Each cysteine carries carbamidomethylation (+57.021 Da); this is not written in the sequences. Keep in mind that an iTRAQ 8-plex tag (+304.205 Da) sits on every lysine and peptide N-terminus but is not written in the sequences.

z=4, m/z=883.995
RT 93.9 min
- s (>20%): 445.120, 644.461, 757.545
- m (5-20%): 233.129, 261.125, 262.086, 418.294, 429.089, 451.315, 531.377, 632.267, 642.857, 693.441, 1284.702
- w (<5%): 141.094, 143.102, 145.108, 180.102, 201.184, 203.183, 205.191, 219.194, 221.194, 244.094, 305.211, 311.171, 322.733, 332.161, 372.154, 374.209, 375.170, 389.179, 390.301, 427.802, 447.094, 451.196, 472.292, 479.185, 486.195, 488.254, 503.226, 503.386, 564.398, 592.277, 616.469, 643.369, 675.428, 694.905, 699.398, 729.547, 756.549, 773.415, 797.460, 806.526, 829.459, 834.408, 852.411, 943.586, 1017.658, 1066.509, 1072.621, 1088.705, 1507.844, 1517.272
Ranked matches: {"ILLLPYAGNELNM(+15.99)IIM(+15.99)LPDEHIELK": "very strong"}
PTMs: oxidation on M13 and oxidation on M16
Monoisotopic mass: 3531.9546 Da
Intensity explained: 58%
Bond coverage: 15 of 24
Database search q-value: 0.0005
Stretches of unproven order: P5-Y6, G8-I14, I15-M16, P18-D19
Peak identities:
  233.129 int(PY-CO)
  244.094 int(NE)
  261.125 int(PY)
  262.086 int(NM(+15.99))
  305.211 cleaved tag
  332.161 int(PYA)
  372.154 int(AGNE)
  374.209 int(LPY)
  375.170 int(LNM(+15.99))
  389.179 int(PYAG)
  390.301 a1
  418.294 b1
  451.315 y1
  472.292 y5^2
  479.185 int(PDEH)
  488.254 int(LNM(+15.99)I)
  503.226 int(PYAGN)
  503.386 a2
  531.377 b2
  564.398 y2
  592.277 int(PDEHI)
  616.469 a3
  632.267 int(PYAGNE)
  642.857 y8^2
  643.369 y8^2 13C
  644.461 b3
  675.428 y3-H2O
  693.441 y3
  699.398 y9^2
  729.547 a4
  757.545 b4
  797.460 y11-CH4SO^2
  806.526 y4
  829.459 y11^2
  943.586 y5
  1017.658 b6
  1072.621 y6
  1088.705 b7
  1284.702 y8

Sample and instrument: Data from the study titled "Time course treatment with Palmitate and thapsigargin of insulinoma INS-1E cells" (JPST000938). Material from Rattus rattus was analysed. Sample conditions: material: INS-1E insulinoma cells; strain: INS-1E. Peptides were produced with trypsin as the protease. MS2 spectra: HCD, acquired on LTQ Orbitrap Velos.